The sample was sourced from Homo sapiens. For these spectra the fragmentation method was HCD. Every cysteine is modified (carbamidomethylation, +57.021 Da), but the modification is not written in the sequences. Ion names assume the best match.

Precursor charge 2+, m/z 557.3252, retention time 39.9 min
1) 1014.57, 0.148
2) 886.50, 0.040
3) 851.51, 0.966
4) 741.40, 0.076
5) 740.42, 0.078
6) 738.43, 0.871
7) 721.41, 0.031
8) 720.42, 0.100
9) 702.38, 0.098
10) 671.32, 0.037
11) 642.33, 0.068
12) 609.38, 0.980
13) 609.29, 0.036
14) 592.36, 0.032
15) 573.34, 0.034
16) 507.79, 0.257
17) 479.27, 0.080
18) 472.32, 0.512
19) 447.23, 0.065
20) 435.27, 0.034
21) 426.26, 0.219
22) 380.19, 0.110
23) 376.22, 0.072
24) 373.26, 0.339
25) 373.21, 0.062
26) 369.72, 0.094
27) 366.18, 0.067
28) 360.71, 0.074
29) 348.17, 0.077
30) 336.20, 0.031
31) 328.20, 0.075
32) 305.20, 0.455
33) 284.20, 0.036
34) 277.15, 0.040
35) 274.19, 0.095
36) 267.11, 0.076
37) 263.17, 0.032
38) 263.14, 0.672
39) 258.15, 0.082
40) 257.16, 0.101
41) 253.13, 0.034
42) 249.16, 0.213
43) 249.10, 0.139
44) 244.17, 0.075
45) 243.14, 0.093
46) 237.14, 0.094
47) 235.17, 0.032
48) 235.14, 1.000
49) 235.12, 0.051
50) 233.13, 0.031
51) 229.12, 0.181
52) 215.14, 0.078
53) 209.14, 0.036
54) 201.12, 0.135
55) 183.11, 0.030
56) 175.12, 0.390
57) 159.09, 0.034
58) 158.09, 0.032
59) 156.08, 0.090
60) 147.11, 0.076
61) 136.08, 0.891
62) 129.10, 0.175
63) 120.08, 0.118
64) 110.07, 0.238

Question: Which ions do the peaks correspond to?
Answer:
175.12: y1 +R
274.19: y2 +V
373.26: y3 +V
472.32: y4 +V
609.38: y5 +H
305.20: y5²⁺
738.43: y6 +E
369.72: y6²⁺
851.51: y7 +L
426.26: y7²⁺
1014.57: y8 +Y
507.79: y8²⁺
263.14: b2 +VY
376.22: b3 +L
642.33: b5 +EH
741.40: b6 +V
158.09: y1-NH3
257.16: y2-NH3
592.36: y5-NH3
720.42: y6-H2O
721.41: y6-NH3
360.71: y6-H2O²⁺
235.14: a2
209.14: internal-HV-CO
215.14: internal-LE-CO
237.14: internal-HV
243.14: internal-LE
249.10: internal-EH-H2O
249.16: internal-YL-CO
267.11: internal-EH
277.15: internal-YL
336.20: internal-HVV
348.17: internal-EHV-H2O
366.18: internal-EHV
380.19: internal-LEH
435.27: internal-HVVV
110.07: immonium H
136.08: immonium Y

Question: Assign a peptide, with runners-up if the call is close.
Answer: VYLEHVVVR
Confidence in the match: 0.99